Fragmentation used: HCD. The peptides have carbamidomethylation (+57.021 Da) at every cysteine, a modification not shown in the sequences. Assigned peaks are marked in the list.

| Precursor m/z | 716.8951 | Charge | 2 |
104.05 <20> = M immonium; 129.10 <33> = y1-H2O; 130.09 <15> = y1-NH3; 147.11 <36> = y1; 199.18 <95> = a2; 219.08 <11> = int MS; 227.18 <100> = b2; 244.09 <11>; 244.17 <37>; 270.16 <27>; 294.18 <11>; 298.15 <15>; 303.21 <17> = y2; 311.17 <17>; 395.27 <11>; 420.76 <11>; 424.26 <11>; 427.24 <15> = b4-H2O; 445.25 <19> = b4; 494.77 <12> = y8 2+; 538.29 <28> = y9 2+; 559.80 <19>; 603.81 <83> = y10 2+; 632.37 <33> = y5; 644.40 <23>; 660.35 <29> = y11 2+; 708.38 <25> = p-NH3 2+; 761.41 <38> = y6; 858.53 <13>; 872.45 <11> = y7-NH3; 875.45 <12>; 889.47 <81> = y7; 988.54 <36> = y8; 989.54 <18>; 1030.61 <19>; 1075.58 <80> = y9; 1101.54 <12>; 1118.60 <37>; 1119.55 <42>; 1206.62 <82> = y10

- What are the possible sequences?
  LLMSVQESLERK
Confidence: 0.99
Alternative assignments: none

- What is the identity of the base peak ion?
  mz=227.18; ion=b2; description=the first 2 residues (LL), charge 1+